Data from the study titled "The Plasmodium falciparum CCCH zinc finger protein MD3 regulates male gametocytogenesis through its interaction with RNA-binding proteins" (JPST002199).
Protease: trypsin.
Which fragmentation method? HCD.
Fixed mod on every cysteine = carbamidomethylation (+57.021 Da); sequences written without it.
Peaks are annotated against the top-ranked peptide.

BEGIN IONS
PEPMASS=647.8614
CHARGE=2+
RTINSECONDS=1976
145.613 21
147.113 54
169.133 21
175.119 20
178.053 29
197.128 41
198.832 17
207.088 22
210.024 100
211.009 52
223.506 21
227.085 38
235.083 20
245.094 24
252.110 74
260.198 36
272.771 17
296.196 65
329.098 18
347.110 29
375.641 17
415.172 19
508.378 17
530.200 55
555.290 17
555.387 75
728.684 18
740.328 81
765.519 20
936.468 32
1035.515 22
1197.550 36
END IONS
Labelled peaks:
147.113 y1
169.133 int(PV-CO)
197.128 int(PV)
235.083 b2-NH3
252.110 b2
260.198 y2
296.196 int(PVV)
415.172 b3
530.200 b4
555.387 y5
740.328 b6
765.519 y7
936.468 b8
1035.515 b9
Sequences that fit:
1) HNYDPIPVVLK [99%]
PTMs: none
Elemental formula: C61H95N15O16
Intensity explained: 55%
Backbone bonds with an ion: 7 of 10
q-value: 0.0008
Specificity: one end was not made by the enzyme